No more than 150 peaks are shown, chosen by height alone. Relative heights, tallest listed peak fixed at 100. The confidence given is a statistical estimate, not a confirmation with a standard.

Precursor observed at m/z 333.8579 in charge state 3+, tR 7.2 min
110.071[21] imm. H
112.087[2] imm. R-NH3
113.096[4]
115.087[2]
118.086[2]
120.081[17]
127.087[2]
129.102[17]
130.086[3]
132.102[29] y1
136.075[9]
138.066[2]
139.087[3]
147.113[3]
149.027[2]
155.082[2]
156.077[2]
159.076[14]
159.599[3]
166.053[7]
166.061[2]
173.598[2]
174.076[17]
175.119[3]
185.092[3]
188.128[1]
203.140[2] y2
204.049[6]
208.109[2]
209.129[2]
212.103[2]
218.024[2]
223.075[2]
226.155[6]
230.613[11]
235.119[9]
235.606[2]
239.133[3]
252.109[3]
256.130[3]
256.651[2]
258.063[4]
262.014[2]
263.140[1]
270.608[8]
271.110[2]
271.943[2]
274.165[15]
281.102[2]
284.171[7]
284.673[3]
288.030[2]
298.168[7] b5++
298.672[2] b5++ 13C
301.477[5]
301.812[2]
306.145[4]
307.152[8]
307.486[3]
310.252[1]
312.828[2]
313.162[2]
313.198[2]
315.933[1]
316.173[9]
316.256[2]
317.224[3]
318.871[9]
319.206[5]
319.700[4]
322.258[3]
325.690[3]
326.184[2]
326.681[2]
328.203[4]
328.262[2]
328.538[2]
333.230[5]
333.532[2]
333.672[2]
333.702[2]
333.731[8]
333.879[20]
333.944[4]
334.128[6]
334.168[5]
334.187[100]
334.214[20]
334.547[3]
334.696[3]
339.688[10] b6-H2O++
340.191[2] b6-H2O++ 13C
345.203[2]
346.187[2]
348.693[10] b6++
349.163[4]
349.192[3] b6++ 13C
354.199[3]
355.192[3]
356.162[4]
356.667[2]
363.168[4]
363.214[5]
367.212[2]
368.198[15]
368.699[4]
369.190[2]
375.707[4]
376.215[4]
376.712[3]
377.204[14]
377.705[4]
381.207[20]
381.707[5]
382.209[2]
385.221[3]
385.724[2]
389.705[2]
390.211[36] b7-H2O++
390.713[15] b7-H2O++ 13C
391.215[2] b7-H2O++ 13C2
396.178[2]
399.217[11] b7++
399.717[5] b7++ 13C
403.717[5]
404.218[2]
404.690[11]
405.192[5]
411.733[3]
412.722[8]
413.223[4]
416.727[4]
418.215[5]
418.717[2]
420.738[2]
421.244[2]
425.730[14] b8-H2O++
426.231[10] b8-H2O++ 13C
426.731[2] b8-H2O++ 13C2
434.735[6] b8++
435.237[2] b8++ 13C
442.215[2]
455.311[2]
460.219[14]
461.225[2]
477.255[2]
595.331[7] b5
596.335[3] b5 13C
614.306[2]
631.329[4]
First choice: ITRSHTTAL - strong, 90%
PTMs: none
Backbone bonds with an ion: 4 of 8
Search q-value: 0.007
Protein: Outer kinetochore KNL1 complex subunit KNL1 (KNL1, Q8NG31)
Taxon: Homo sapiens
Measured neutral mass: 998.552 Da

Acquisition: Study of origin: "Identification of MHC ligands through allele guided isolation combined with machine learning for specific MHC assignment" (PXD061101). The sample comes from Homo sapiens. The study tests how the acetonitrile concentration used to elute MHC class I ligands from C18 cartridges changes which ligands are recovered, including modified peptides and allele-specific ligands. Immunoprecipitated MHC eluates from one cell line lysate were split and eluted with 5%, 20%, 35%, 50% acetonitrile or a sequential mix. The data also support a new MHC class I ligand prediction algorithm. The sample: strain: LP-1; material: cell line MHC class I immunopeptides; extract: 50% acetonitrile C18 elution. The spectra come from peptides that were not subjected to protease digestion. These are HCD spectra acquired on Q Exactive.